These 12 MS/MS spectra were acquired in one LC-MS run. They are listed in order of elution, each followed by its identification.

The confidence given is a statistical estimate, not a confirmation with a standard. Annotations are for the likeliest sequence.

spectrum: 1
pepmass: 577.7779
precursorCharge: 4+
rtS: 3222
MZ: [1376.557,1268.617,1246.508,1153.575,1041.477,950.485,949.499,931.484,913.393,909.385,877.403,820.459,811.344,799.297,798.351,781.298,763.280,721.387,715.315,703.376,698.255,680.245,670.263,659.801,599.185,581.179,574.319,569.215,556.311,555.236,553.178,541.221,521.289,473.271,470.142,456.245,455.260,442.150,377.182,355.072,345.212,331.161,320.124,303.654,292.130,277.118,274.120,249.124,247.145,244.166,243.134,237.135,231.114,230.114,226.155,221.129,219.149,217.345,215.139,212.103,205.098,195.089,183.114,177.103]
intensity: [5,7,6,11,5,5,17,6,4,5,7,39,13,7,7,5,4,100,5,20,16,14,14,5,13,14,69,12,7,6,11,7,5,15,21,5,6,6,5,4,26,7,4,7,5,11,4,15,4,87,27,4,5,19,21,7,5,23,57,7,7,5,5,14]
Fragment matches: 244.166 = y2, 345.212 = y3, 473.271 = y4, 574.319 = y5, 721.387 = y6, 820.459 = y7, 949.499 = y8, 1268.617 = y11, 243.134 = b2, 811.344 = b7, 226.155 = y2-H2O, 455.260 = y4-H2O, 456.245 = y4-NH3, 556.311 = y5-H2O, 703.376 = y6-H2O, 931.484 = y8-H2O, 215.139 = a2, 177.103 = int(GF-CO), 195.089 = int(GH), 205.098 = int(GF), 212.103 = int(TQ-H2O), 219.149 = int(VF-CO), 221.129 = int(FT-CO), 230.114 = int(TQ), 231.114 = int(FT-H2O), 237.135 = int(HV), 247.145 = int(VF), 249.124 = int(FT), 277.118 = int(FE), 320.124 = int(N(+0.98)GF), 331.161 = int(TQT), 377.182 = int(FTQ), 470.142 = int(DC(+57.02)GH)
Candidate: IEDC(+57.02)GHVTKN(+0.98)GFEVFTQTPK (prob. 0.90)
Chemical formula: C101H154N26O34S | Error: -0.7 ppm

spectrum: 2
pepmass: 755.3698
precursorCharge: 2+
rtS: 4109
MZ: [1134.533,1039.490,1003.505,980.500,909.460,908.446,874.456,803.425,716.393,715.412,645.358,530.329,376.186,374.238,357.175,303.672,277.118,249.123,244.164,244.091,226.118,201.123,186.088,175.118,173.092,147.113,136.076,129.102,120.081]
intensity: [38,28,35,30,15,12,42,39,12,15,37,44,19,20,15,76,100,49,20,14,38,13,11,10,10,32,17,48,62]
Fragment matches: 147.113 = y1, 374.238 = y4, 530.329 = y6, 645.358 = y7, 716.393 = y8, 803.425 = y9, 874.456 = y10, 1003.505 = y11, 277.118 = b2, 376.186 = b3, 129.102 = y1-H2O, 249.123 = a2, 244.091 = int(AN(+0.98)G), 120.081 = imm(F)
Candidate: FEVMEASAN(+0.98)GVGGLK (prob. 0.99)
Chemical formula: C65H104N16O23S | Error: +4.6 ppm | Protein's organism: Streptococcus mutans

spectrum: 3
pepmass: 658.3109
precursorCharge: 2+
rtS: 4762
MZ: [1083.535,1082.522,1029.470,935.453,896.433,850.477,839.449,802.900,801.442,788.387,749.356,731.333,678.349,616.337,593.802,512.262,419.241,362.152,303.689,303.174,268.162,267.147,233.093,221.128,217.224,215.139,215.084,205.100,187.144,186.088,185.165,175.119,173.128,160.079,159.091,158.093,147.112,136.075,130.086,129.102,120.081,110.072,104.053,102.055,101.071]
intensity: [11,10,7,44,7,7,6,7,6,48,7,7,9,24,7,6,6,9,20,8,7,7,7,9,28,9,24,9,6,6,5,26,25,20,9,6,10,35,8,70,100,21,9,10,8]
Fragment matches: 175.119 = y1, 303.174 = y2, 616.337 = y5, 788.387 = y7, 935.453 = y8, 1082.522 = y9, 233.093 = b2, 158.093 = y1-NH3, 215.084 = b2-H2O, 362.152 = b3-H2O, 205.100 = a2, 101.071 = imm(Q), 102.055 = imm(E), 104.053 = imm(M), 120.081 = imm(F)
Candidate: MTFFGDALEQR picked at isotope +1 (prob. 0.99)
Chemical formula: C58H87N15O18S | Protein's organism: Streptococcus mutans

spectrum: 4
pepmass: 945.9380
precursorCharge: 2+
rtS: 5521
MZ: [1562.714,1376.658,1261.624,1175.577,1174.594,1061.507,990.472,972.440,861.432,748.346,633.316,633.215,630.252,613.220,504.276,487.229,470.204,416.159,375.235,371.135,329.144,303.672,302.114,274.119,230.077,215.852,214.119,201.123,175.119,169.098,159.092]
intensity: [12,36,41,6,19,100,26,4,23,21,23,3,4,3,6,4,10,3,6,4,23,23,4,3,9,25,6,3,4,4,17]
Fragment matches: 175.119 = y1, 375.235 = y3, 504.276 = y4, 633.316 = y5, 748.346 = y6, 861.432 = y7, 990.472 = y8, 1061.507 = y9, 1174.594 = y10, 1261.624 = y11, 1376.658 = y12, 1562.714 = y13, 214.119 = b2, 329.144 = b3, 630.252 = b5, 487.229 = y8-NH3(2+), 613.220 = b5-NH3, 201.123 = int(SI), 230.077 = int(ND), 274.119 = int(DW-CO), 302.114 = int(DW), 416.159 = int(NDW), 159.092 = imm(W)
Candidate: VNDWN(+0.98)SIAEIDEESIR (prob. 0.99)
Chemical formula: C80H123N21O32 | Error: -1.5 ppm | Protein's organism: Streptococcus mutans

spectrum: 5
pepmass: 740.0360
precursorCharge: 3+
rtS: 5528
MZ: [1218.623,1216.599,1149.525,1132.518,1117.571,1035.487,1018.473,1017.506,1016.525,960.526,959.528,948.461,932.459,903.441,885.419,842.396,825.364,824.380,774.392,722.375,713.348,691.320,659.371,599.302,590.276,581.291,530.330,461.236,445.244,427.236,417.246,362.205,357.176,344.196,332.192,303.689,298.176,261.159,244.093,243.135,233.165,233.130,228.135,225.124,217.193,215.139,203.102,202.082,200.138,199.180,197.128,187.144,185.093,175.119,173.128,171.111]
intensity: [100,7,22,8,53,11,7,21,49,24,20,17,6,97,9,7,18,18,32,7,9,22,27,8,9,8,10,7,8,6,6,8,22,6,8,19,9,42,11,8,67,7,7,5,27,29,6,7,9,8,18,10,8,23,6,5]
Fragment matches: 332.192 = y3, 461.236 = y4, 590.276 = y5, 691.320 = y6, 948.461 = y9, 1035.487 = y10, 1149.525 = y11, 243.135 = b2, 599.302 = b5, 713.348 = b6, 842.396 = b7, 1018.473 = y10-NH3, 1132.518 = y11-NH3, 225.124 = b2-H2O, 581.291 = b5-H2O, 824.380 = b7-H2O, 825.364 = b7-NH3, 215.139 = a2, 357.176 = int(LEN)
Candidate: ELENINELINSGSLTEEQGK picked at isotope +1 (prob. 0.99)
Chemical formula: C92H153N25O38 | Protein's organism: Streptococcus mutans

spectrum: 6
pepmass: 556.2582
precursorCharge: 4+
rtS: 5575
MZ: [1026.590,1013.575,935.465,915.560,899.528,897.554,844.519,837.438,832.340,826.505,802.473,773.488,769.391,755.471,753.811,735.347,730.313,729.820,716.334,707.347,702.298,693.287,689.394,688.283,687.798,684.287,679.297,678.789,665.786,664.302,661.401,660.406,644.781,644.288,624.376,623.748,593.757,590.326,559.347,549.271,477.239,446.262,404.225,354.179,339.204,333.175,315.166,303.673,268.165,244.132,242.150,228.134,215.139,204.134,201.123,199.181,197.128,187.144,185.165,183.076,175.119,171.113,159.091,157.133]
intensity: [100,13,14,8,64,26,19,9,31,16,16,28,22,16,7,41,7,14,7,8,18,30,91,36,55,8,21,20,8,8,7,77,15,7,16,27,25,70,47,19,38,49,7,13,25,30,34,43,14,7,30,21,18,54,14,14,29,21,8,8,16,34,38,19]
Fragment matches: 204.134 = y2, 333.175 = y3, 446.262 = y4, 559.347 = y5, 593.757 = y12(2+), 644.288 = y13(2+), 687.798 = y14(2+), 315.166 = b3, 549.271 = b5, 735.347 = b6, 935.465 = b8, 832.340 = b16(2+), 678.789 = y14-H2O(2+), 707.347 = a6, 159.091 = imm(W)
Candidate: ADKFSWISTGGGASMELLEGK plus a calcium ion in place of two protons (+37.947 Da), site not determined (prob. 0.90)
Protein's organism: Streptococcus mutans

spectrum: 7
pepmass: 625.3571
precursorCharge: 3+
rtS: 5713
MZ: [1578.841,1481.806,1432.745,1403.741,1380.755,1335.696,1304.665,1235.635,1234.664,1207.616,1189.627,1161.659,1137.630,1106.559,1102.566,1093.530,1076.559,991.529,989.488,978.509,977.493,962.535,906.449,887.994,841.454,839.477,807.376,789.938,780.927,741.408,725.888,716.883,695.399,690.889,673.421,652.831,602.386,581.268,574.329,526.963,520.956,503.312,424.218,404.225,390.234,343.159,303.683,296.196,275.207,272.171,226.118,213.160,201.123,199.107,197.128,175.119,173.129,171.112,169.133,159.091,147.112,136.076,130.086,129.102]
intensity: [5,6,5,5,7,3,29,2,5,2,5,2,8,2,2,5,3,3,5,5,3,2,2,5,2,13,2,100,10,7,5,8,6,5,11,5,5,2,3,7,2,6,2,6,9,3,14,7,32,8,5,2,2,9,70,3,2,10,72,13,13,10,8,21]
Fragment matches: 147.112 = y1, 275.207 = y2, 390.234 = y3, 503.312 = y4, 602.386 = y5, 673.421 = y6, 1137.630 = y10, 1380.755 = y13, 690.889 = y13(2+), 1481.806 = y14, 741.408 = y14(2+), 1578.841 = y15, 789.938 = y15(2+), 526.963 = y15(3+), 839.477 = y16(2+), 887.994 = y17(2+), 197.128 = b2, 296.196 = b3, 989.488 = b10, 1102.566 = b11, 129.102 = y1-H2O, 130.086 = y1-NH3, 780.927 = y15-H2O(2+), 169.133 = a2, 171.112 = int(VA), 173.129 = int(VT-CO), 199.107 = int(PT), 201.123 = int(VT), 213.160 = int(LV), 343.159 = int(PTGS)
Candidate: VPVPTGSVTELVAVLDKK, carrying a sodium ion in place of a proton (+21.982 Da) at an undetermined site (prob. 0.90)
Protein's organism: Streptococcus mutans

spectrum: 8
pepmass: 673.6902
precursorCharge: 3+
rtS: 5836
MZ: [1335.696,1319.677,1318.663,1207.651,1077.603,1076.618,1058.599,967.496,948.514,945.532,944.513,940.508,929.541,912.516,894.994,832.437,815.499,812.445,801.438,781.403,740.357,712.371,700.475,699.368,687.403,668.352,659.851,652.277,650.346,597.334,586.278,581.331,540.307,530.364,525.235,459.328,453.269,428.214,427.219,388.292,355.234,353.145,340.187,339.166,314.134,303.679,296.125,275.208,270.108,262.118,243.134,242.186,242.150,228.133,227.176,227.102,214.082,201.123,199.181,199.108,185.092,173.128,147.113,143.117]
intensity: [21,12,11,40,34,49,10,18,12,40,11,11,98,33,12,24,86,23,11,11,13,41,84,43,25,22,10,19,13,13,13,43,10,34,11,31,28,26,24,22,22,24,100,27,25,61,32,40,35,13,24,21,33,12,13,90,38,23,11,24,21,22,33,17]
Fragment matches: 147.113 = y1, 275.208 = y2, 388.292 = y3, 459.328 = y4, 530.364 = y5, 700.475 = y7, 815.499 = y8, 929.541 = y9, 1076.618 = y10, 1207.651 = y11, 1335.696 = y12, 668.352 = y12(2+), 912.516 = y9-NH3, 659.851 = y12-NH3(2+), 214.082 = b3-H2O, 242.150 = int(GLA), 296.125 = int(SPE-H2O), 314.134 = int(SPE), 340.187 = int(PEL), 355.234 = int(LIQ), 427.219 = int(SPEL), 453.269 = int(PELI), 581.331 = int(PELIQ), 712.371 = int(PELIQM)
Candidate: GSSPELIQMFNN(+0.98)GLAALKK (prob. 0.99)
Chemical formula: C89H147N23O28S | Error: -0.9 ppm | Protein's organism: Streptococcus mutans

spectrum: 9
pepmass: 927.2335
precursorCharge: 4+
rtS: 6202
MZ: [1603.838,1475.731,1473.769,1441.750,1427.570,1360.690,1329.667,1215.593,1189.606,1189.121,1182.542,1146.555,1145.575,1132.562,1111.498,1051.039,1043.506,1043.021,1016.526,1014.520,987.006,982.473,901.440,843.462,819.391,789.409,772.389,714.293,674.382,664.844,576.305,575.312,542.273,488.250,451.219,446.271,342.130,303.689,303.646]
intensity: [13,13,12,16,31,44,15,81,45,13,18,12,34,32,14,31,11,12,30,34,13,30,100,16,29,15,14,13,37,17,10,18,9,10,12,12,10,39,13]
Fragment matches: 446.271 = y4, 575.312 = y5, 674.382 = y6, 789.409 = y7, 1016.526 = y9, 1145.575 = y10, 1360.690 = y12, 1473.769 = y13, 987.006 = y17(2+), 1051.039 = y18(2+), 1132.562 = y19(2+), 1189.121 = y20(2+), 772.389 = b7, 901.440 = b8, 451.219 = b8(2+), 1014.520 = b9, 1215.593 = b11, 664.844 = b12(2+), 1441.750 = b13, 542.273 = b10-H2O(2+), 1043.021 = b18-H2O(2+), 1043.506 = b18-NH3(2+)
Candidate: RLTGTNEEISNILYQEQLELSKENLDVEATVR picked at isotope +1 (prob. 0.99)
Chemical formula: C158H262N44O58 | Protein's organism: Streptococcus mutans

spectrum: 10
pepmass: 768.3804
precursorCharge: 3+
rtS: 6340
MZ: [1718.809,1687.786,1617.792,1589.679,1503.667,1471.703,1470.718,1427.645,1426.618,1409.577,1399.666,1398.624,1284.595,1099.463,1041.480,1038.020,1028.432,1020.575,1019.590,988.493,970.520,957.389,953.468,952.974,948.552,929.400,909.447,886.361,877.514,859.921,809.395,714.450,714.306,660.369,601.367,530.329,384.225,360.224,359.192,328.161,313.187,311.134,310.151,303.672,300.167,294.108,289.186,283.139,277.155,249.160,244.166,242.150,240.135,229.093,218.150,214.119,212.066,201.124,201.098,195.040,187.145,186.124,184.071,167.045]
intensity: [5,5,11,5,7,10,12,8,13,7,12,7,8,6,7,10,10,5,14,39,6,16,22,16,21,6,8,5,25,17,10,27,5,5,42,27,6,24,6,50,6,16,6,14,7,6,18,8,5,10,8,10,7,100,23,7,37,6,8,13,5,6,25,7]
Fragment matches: 218.150 = y2, 289.186 = y3, 360.224 = y4, 530.329 = y6, 601.367 = y7, 714.450 = y8, 877.514 = y9, 948.552 = y10, 1019.590 = y11, 1470.718 = y15, 1617.792 = y16, 809.395 = y16(2+), 859.921 = y17(2+), 909.447 = y18(2+), 952.974 = y19(2+), 988.493 = y20(2+), 1038.020 = y21(2+), 229.093 = b2, 328.161 = b3, 1426.618 = b14, 1589.679 = b15, 201.124 = y2-NH3, 212.066 = b2-NH3, 310.151 = b3-H2O, 311.134 = b3-NH3, 201.098 = a2, 300.167 = a3, 1398.624 = a14, 186.124 = int(NV-CO), 214.119 = int(NV), 242.150 = int(LAG), 249.160 = int(YL-CO), 277.155 = int(YL), 313.187 = int(AGIA), 359.192 = int(ASVT), 953.468 = y19(2+) M+1
Candidate: NNVASVTFADNEAAYLAGIAAAK with a sodium ion in place of a proton (+21.982 Da); the site is not settled (prob. 0.90)
Protein's organism: Streptococcus mutans

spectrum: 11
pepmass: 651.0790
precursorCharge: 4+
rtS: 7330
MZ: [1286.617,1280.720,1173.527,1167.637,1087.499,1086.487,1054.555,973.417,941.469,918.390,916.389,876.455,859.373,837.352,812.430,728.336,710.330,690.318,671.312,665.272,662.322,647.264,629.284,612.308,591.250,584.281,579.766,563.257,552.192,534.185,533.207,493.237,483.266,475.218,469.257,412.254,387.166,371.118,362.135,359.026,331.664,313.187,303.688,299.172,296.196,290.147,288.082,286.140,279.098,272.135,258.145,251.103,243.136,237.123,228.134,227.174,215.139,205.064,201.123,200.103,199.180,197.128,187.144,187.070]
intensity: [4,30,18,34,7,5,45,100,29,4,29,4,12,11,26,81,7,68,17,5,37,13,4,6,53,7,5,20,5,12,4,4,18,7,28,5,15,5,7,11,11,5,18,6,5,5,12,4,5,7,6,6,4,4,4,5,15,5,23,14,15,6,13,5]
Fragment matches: 483.266 = y4, 612.308 = y5, 812.430 = y7, 941.469 = y8, 1054.555 = y9, 1167.637 = y10, 1280.720 = y11, 272.135 = b2, 387.166 = b3, 591.250 = b5, 690.318 = b6, 837.352 = b7, 258.145 = y2-NH3, 563.257 = a5, 662.322 = a6, 200.103 = int(GAA), 299.172 = int(GAAV)
Candidate: DRN(+0.98)GFVM(+15.99)GEGAAVLILESLEHAQK (prob. 0.98)
Chemical formula: C112H181N31O38S | Error: -1.4 ppm | Protein's organism: Streptococcus mutans

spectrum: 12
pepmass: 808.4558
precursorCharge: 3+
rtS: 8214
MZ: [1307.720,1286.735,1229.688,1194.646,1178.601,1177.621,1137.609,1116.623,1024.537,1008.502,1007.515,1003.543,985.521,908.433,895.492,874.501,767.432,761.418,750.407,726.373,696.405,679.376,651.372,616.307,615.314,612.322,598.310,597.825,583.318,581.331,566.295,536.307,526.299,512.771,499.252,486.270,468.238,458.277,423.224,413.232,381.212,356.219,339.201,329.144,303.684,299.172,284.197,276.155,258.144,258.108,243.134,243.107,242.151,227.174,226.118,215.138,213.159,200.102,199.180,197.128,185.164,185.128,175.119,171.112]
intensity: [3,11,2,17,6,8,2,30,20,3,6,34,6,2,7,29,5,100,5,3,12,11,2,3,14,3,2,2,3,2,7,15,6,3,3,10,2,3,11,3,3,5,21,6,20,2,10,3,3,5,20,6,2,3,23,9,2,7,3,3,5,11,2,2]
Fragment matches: 276.155 = y2, 423.224 = y3, 536.307 = y4, 761.418 = y6, 381.212 = y6(2+), 874.501 = y7, 1003.543 = y8, 1116.623 = y9, 1286.735 = y11, 185.128 = b2, 284.197 = b3, 526.299 = b5, 583.318 = b6, 696.405 = b7, 767.432 = b8, 895.492 = b9, 1024.537 = b10, 1137.609 = b11, 1194.646 = b12, 1307.720 = b13, 258.144 = y2-H2O, 985.521 = y8-H2O, 566.295 = b6-NH3, 679.376 = b7-NH3, 750.407 = b8-NH3, 1007.515 = b10-NH3, 1177.621 = b12-NH3, 171.112 = int(GI), 185.164 = int(LV-CO), 199.180 = int(II-CO), 200.102 = int(AQ), 213.159 = int(LV), 215.138 = int(EL-CO), 226.118 = int(PQ), 227.174 = int(II), 242.151 = int(QL), 243.107 = int(NQ), 243.134 = int(EL), 258.108 = int(QE), 299.172 = int(QGI), 329.144 = int(AQE), 339.201 = int(IPQ), 356.219 = int(IIE), 486.270 = int(PQLF), 615.314 = int(PQLFE)
Candidate: ALVNQGIAQELGIIEIPQLFEK (prob. 0.99)
Chemical formula: C111H183N27O33 | Error: -0.7 ppm | Protein's organism: Streptococcus mutans | Specificity: one end was not made by the enzyme

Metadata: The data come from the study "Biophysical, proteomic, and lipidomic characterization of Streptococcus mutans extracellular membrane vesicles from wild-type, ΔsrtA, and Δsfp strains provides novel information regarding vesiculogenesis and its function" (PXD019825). The origin of the sample is Streptococcus mutans serotype C. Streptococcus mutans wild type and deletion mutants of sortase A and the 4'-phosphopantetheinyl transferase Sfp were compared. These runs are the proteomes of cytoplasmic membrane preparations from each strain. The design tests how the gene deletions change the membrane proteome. Proteolysis was carried out with trypsin. Instrument = Q Exactive HF.